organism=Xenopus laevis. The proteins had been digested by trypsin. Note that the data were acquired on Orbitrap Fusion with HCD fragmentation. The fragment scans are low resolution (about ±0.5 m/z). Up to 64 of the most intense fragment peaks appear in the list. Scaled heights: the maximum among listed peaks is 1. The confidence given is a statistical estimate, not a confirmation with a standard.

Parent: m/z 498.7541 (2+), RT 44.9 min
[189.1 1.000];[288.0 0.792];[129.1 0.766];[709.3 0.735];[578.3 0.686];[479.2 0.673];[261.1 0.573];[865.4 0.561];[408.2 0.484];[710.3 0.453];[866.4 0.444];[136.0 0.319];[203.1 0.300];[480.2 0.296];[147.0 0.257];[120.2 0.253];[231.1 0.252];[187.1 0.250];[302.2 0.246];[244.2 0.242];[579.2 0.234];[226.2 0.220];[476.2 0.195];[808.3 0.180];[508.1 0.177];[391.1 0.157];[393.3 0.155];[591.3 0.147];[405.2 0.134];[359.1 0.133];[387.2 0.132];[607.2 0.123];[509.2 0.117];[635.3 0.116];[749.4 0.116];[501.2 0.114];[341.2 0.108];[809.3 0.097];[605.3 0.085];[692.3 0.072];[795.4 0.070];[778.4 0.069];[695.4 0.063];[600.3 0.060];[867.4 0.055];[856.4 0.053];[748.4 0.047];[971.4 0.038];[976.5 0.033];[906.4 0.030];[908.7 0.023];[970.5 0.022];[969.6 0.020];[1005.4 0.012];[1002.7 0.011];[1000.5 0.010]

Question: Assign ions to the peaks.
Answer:
129.1  y1-H2O+
147.0  y1+
189.1  b2+
244.2  y2-NH3+
261.1  y2+
288.0  b3+
391.1  a4+ or y3-NH3+
405.2  y7++
408.2  y3+
479.2  y4+
480.2  y4+ iso1
578.3  y5+
579.2  y5+ iso1
692.3  y6-NH3+
709.3  y6+
808.3  y7+
809.3  y7+ iso1
865.4  y8+

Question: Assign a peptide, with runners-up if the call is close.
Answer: MGVMVAFNK (firm)

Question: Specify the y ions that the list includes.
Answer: y1, y2, y3, y4, y5, y6, y7 and y8.

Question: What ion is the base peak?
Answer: That's b2+ at m/z 189.1, in other words the first 2 residues (MG), charge 1+.

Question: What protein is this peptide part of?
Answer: acetyl-CoA carboxylase (LOC108715603, A0A1L8HZX3), residues 1334 to 1342.

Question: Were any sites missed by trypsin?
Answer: None present.